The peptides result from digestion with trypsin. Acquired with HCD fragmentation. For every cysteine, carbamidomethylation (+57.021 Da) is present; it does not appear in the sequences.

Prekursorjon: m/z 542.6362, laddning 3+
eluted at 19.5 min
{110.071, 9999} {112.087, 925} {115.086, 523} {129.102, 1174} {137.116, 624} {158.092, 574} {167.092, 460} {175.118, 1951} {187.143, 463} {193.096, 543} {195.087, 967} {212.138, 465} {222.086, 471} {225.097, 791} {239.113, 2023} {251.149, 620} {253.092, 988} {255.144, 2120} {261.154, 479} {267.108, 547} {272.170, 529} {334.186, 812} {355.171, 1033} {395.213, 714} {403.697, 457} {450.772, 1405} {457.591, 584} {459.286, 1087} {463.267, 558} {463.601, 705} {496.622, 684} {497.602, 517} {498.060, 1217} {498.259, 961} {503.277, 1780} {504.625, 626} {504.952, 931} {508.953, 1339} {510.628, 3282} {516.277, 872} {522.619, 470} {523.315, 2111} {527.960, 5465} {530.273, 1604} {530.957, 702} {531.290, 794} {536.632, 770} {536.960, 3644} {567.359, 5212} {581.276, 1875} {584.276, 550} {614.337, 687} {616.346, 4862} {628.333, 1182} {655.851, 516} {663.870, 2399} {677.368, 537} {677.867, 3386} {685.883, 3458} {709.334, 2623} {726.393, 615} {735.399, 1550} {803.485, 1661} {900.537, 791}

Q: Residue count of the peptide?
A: A total of 14 residues.

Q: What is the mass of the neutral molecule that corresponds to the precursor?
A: 1624.887 Da, the result of (m/z minus 1.00728) times 3.

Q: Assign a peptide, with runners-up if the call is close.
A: {"THRGEQPPRPVVPR": "99%"}

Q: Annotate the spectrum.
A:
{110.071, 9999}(H immonium) {112.087, 925}(R-NH3 immonium) {115.086, 523}(?) {129.102, 1174}(?) {137.116, 624}(?) {158.092, 574}(y1-NH3) {167.092, 460}(?) {175.118, 1951}(y1) {187.143, 463}(?) {193.096, 543}(?) {195.087, 967}(?) {212.138, 465}(?) {222.086, 471}(?) {225.097, 791}(?) {239.113, 2023}(b2) {251.149, 620}(?) {253.092, 988}(?) {255.144, 2120}(y2-NH3) {261.154, 479}(?) {267.108, 547}(?) {272.170, 529}(y2) {334.186, 812}(?) {355.171, 1033}(b6 2+) {395.213, 714}(b3) {403.697, 457}(b7 2+) {450.772, 1405}(y8-NH3 2+) {457.591, 584}(?) {459.286, 1087}(y8 2+) {463.267, 558}(y12 3+) {463.601, 705}(y12 3+ isotope) {496.622, 684}(?) {497.602, 517}(?) {498.060, 1217}(?) {498.259, 961}(?) {503.277, 1780}(?) {504.625, 626}(?) {504.952, 931}(?) {508.953, 1339}(y13 3+) {510.628, 3282}(?) {516.277, 872}(?) {522.619, 470}(?) {523.315, 2111}(y9 2+) {527.960, 5465}(?) {530.273, 1604}(b9 2+) {530.957, 702}(?) {531.290, 794}(?) {536.632, 770}(precursor-H2O 3+) {536.960, 3644}(precursor-NH3 3+) {567.359, 5212}(y5) {581.276, 1875}(b5) {584.276, 550}(?) {614.337, 687}(?) {616.346, 4862}(y11 2+) {628.333, 1182}(b11 2+) {655.851, 516}(?) {663.870, 2399}(?) {677.368, 537}(?) {677.867, 3386}(b12 2+) {685.883, 3458}(y12-NH3 2+) {709.334, 2623}(b6) {726.393, 615}(b13 2+) {735.399, 1550}(?) {803.485, 1661}(y7-NH3) {900.537, 791}(y8-NH3)